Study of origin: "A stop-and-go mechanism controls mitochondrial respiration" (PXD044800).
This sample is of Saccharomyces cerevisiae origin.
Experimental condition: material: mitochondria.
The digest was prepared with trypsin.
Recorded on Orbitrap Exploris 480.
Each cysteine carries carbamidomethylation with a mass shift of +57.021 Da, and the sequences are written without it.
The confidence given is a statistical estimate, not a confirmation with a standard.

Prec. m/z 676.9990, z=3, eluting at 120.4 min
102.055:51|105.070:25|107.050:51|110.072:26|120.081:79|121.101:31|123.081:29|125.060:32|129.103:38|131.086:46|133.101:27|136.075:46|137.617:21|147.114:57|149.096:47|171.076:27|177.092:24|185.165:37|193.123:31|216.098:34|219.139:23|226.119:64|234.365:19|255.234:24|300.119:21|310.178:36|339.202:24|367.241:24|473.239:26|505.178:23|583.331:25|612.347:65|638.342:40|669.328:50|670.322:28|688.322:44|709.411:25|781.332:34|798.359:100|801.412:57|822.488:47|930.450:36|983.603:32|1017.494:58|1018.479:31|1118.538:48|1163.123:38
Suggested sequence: PQLTNDEITSELSQYYK
Confidence: high
PTMs: none; Elemental formula: C89H137N21O33; Precursor mass error: +3.2 ppm; Share of listed intensity explained: 44%; Backbone bonds with an ion: 12 of 16; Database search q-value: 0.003; Source protein: Small ribosomal subunit protein uS9m (MRPS9, P38120); Position in protein: 118-134; Taxon: Saccharomyces cerevisiae; Neutral mass: 2027.975 Da; Termini: one end was not made by the enzyme; Order taken from the database: P1-Q2, T4-D6, S13-Q14
Peak identities:
798.359: b7
226.119: b2
1017.494: y8
147.114: y1
801.412: y6
102.055: immonium E
669.328: b6
1118.538: y9
136.075: immonium Y
688.322: y5
129.103: y1-H2O
930.450: y7
310.178: y2
781.332: b7-NH3
670.322: y5-H2O
473.239: y3
339.202: b3